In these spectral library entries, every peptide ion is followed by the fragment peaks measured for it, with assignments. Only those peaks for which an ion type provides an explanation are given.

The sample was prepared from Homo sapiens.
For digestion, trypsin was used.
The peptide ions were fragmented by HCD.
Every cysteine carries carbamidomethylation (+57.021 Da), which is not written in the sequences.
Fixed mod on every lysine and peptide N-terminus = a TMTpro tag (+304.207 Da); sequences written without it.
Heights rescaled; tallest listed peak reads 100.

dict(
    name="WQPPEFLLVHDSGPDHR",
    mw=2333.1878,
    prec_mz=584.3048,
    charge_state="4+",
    peaks=[(110.071, 36, "immonium H"), (120.081, 16, "immonium F"), (159.091, 6, "immonium W"), (175.119, 36, "y1"), (195.113, 5, "internal PP"), (199.107, 10, "internal PE-CO"), (227.102, 26, "internal PE"), (233.165, 5, "internal FL-CO"), (253.093, 9, "internal HD"), (261.159, 8, "internal FL"), (277.118, 6, "internal EF"), (294.167, 5, "y2-H2O"), (305.215, 14, "tag ion"), (312.177, 100, "y2"), (324.155, 9, "internal PPE"), (374.171, 26, "internal PEF"), (374.241, 5, "internal FLL"), (460.702, 8, "y8^2+"), (463.300, 19, "a1"), (471.223, 6, "internal PPEF"), (487.254, 13, "internal PEFL"), (491.295, 46, "b1"), (581.278, 7, "y5"), (591.357, 9, "a2"), (600.337, 7, "internal PEFLL"), (602.327, 7, "b2-NH3"), (619.353, 53, "b2"), (668.309, 31, "y6"), (697.387, 7, "internal PPEFLL"), (783.336, 20, "y7"), (809.899, 5, "y14^2+"), (810.401, 7, "y14^2+ M+1"), (920.394, 31, "y8"), (1019.462, 20, "y9"), (1132.546, 10, "y10")]
)
Estimated probability: 0.99

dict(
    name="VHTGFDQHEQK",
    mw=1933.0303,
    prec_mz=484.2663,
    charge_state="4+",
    peaks=[(110.071, 100, "immonium H"), (120.081, 7, "immonium F"), (271.175, 7, "b2^2+"), (305.215, 23, "tag ion"), (376.289, 7, "a1"), (404.284, 27, "b1"), (423.746, 5, "b5^2+"), (451.321, 26, "y1"), (472.252, 8, "b6-H2O^2+"), (481.257, 12, "b6^2+"), (536.283, 5, "b7-H2O^2+"), (545.286, 5, "b7^2+"), (562.352, 7, "y2-NH3"), (579.380, 11, "y2"), (708.421, 8, "y3")]
)
Estimated probability: 0.99

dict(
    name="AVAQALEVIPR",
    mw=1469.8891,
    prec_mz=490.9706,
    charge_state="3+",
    peaks=[(112.087, 9, "immonium R-NH3"), (158.092, 11, "y1-NH3"), (175.119, 53, "y1"), (200.103, 12, "internal AQ"), (201.123, 14, "internal EV-CO"), (215.139, 6, "internal LE-CO"), (229.118, 9, "internal EV"), (243.133, 12, "internal LE"), (255.144, 33, "y2-NH3"), (272.171, 34, "y2"), (305.215, 15, "tag ion"), (348.256, 8, "a1"), (376.255, 36, "b1"), (385.255, 18, "y3"), (447.324, 6, "a2"), (475.320, 100, "b2"), (484.323, 51, "y4"), (546.357, 67, "b3"), (595.356, 9, "y5-H2O"), (613.364, 65, "y5"), (646.415, 8, "a4"), (674.415, 44, "b4"), (726.449, 34, "y6"), (745.451, 32, "b5"), (797.484, 26, "y7")]
)
Estimated probability: 0.99